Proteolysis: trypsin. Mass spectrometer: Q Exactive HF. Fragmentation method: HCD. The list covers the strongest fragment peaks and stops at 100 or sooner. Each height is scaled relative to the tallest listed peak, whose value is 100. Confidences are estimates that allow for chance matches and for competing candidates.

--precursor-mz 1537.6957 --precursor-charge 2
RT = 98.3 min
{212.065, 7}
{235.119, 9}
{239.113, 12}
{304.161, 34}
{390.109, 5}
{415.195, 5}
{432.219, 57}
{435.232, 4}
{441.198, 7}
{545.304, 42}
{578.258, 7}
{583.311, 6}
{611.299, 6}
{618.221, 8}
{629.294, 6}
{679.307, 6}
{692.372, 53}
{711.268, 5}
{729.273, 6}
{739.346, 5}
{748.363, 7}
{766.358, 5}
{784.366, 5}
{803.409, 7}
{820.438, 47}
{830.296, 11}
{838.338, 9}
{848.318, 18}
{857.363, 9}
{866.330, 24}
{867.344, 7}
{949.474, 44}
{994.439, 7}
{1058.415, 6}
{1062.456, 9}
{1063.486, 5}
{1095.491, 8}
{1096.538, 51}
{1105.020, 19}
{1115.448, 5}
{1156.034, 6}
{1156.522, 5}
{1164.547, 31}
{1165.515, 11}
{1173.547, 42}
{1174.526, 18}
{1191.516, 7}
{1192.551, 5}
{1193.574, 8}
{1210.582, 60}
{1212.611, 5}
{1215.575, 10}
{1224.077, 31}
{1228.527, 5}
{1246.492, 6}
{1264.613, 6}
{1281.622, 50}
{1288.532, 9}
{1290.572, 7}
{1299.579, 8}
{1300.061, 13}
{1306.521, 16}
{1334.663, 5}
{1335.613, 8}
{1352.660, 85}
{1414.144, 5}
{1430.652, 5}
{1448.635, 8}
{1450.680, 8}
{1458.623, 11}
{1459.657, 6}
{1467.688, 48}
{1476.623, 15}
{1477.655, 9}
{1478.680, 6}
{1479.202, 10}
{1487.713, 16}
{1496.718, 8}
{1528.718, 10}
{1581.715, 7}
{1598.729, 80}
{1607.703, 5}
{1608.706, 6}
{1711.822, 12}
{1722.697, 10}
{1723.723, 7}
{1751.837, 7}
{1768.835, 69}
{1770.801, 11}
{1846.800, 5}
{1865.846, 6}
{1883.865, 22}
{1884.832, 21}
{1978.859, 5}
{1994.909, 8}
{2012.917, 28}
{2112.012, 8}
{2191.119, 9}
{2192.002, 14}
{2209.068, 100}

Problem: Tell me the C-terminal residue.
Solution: Arginine (R)

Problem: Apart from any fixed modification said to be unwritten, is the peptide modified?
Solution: Yes. The peptide carries the following: trioxidation on C5.

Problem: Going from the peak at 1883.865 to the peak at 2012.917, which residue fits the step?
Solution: It works out to 129.052, which fits glutamate (E) (residue mass 129.043).

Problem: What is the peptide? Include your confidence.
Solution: FTLDC[+47.9847]THPVEDGIMDAANFEQFLQER - 0.85

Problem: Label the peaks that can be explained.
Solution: 235.12 -> int HP, 239.11 -> int TH, 304.16 -> y(2), 390.11 -> int C[+47.9847]TH, 415.20 -> y(3)-NH3, 432.22 -> y(3), 441.20 -> int PVED, 545.30 -> y(4), 692.37 -> y(5), 711.27 -> b(6)-H2O, 729.27 -> b(6), 803.41 -> y(6)-NH3, 820.44 -> y(6), 838.34 -> a(7), 848.32 -> b(7)-H2O, 866.33 -> b(7), 949.47 -> y(7), 1062.46 -> b(9), 1096.54 -> y(8), 1105.02 -> y(19)++, 1164.55 -> y(20)-H2O++, 1173.55 -> y(20)++, 1191.52 -> b(10), 1193.57 -> y(9)-NH3, 1210.58 -> y(9), 1215.58 -> y(21)-NH3++, 1224.08 -> y(21)++, 1264.61 -> y(10)-NH3, 1281.62 -> y(10), 1288.53 -> b(11)-H2O, 1290.57 -> y(22)-H2O++, 1299.58 -> y(22)++, 1306.52 -> b(11), 1334.66 -> y(11)-H2O, 1335.61 -> y(11)-NH3, 1352.66 -> y(11), 1448.64 -> a(13), 1450.68 -> y(12)-NH3, 1458.62 -> b(13)-H2O, 1467.69 -> y(12), 1476.62 -> b(13), 1581.72 -> y(13)-NH3, 1598.73 -> y(13), 1711.82 -> y(14), 1722.70 -> b(15), 1751.84 -> y(15)-NH3, 1768.84 -> y(15), 1865.85 -> y(16)-H2O, 1883.87 -> y(16), 1994.91 -> y(17)-H2O, 2012.92 -> y(17), 2192.00 -> y(19)-NH3

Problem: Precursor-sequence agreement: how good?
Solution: The theoretical value, m/z 1537.6790, yields a relative error of +10.9 ppm.

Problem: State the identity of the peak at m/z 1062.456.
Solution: The identity of the m/z 1062.456 peak is b(9): the first 9 residues (FTLDCTHPV), charge 1+.

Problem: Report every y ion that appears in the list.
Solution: y2, y3, y4, y5, y6, y7, y8, y9, y10, y11, y12, y13, y14, y15, y16, y17, y19, y20, y21 and y22.

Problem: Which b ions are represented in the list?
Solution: b6, b7, b9, b10, b11, b13 and b15.